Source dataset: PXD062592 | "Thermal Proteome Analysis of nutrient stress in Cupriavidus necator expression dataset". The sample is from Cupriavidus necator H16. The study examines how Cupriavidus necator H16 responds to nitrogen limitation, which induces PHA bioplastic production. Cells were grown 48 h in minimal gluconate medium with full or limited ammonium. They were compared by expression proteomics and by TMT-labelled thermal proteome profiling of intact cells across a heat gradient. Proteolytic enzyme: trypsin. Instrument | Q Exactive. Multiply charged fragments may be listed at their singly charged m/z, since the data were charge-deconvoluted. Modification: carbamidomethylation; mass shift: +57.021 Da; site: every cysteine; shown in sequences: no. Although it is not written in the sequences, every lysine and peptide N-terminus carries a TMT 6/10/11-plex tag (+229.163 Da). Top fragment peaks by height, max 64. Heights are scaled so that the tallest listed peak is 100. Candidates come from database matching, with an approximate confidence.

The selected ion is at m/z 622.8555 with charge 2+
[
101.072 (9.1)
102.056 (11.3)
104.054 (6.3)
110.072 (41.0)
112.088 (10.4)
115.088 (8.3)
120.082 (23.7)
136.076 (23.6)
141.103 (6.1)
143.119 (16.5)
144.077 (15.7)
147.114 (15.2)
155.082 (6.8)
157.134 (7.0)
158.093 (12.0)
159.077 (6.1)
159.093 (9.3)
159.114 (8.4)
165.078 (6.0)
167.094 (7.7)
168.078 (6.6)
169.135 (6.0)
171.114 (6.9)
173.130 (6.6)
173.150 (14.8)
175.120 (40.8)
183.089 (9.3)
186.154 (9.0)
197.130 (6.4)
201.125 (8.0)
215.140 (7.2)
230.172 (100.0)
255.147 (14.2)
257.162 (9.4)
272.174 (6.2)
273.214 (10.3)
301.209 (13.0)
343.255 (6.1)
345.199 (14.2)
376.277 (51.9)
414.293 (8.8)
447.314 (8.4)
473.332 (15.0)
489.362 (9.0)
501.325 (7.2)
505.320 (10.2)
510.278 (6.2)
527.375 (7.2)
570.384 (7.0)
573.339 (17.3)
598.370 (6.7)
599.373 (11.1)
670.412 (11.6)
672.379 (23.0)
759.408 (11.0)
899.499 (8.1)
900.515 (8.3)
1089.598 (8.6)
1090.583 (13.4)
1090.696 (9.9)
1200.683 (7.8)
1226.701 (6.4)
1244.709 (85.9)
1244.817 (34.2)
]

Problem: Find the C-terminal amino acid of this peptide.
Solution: R, that is, arginine.

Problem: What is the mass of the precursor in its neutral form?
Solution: Multiplying (m/z − 1.00728) by 2 gives a neutral mass of 1243.696 Da.

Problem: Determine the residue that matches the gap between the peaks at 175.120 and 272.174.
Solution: They sit 97.054 apart, and that matches proline (P) (residue mass 97.053).

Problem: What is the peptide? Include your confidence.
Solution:
* DVLDSLTPR - very high, 98%

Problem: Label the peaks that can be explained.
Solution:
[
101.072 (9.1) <none>
102.056 (11.3) <none>
104.054 (6.3) <none>
110.072 (41.0) <none>
112.088 (10.4) <imm R-NH3>
115.088 (8.3) <none>
120.082 (23.7) <none>
136.076 (23.6) <none>
141.103 (6.1) <none>
143.119 (16.5) <none>
144.077 (15.7) <none>
147.114 (15.2) <none>
155.082 (6.8) <none>
157.134 (7.0) <none>
158.093 (12.0) <y1-NH3>
159.077 (6.1) <none>
159.093 (9.3) <none>
159.114 (8.4) <none>
165.078 (6.0) <none>
167.094 (7.7) <none>
168.078 (6.6) <none>
169.135 (6.0) <none>
171.114 (6.9) <none>
173.130 (6.6) <none>
173.150 (14.8) <none>
175.120 (40.8) <y1>
183.089 (9.3) <none>
186.154 (9.0) <none>
197.130 (6.4) <none>
201.125 (8.0) <none>
215.140 (7.2) <none>
230.172 (100.0) <cleaved tag>
255.147 (14.2) <y2-NH3>
257.162 (9.4) <none>
272.174 (6.2) <y2>
273.214 (10.3) <none>
301.209 (13.0) <none>
343.255 (6.1) <none>
345.199 (14.2) <b1>
376.277 (51.9) <none>
414.293 (8.8) <none>
447.314 (8.4) <none>
473.332 (15.0) <none>
489.362 (9.0) <none>
501.325 (7.2) <none>
505.320 (10.2) <none>
510.278 (6.2) <none>
527.375 (7.2) <none>
570.384 (7.0) <none>
573.339 (17.3) <y5>
598.370 (6.7) <none>
599.373 (11.1) <none>
670.412 (11.6) <none>
672.379 (23.0) <b4>
759.408 (11.0) <b5>
899.499 (8.1) <none>
900.515 (8.3) <y8>
1089.598 (8.6) <none>
1090.583 (13.4) <none>
1090.696 (9.9) <none>
1200.683 (7.8) <none>
1226.701 (6.4) <none>
1244.709 (85.9) <parent>
1244.817 (34.2) <none>
]